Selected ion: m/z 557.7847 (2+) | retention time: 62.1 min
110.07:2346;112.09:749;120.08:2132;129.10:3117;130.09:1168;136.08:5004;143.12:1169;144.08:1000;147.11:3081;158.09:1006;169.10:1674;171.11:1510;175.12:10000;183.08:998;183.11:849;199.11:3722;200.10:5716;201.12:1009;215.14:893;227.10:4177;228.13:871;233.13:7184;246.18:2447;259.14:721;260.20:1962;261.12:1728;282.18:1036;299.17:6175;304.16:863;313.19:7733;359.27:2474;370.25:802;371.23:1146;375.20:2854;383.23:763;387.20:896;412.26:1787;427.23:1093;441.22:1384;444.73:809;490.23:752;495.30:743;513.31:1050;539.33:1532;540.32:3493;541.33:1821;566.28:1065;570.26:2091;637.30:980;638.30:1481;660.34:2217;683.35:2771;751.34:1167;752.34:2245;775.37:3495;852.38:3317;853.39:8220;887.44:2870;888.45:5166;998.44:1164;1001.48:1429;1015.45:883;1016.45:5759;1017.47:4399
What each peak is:
ion	m/z
immonium H	110.07
immonium R-NH3	112.09
immonium F	120.08
y1-NH3	158.09
y1	175.12
b2	228.13
y2	304.16
y3	441.22
y4	570.26
y5	683.35
y7	887.44
y8	1001.48
Proposed peptides:
* LNGFLEHER: 99%
Elemental formula: C49H75N15O15 | Calculated monoisotopic mass: 1113.5567 Da | Intensity explained: 18% | Backbone bonds with an ion: 7 of 8 | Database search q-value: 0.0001 | Protein match: Cytospin-B (Specc1, Q5SXY1) | Organism: Mus musculus | Precursor neutral mass: 1113.555 Da | Order taken from the database: G3-F4

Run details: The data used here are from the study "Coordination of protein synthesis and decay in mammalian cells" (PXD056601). The sample originates from Mus musculus. Protease: trypsin. Mass spectrometer Orbitrap Exploris 480, fragmentation HCD.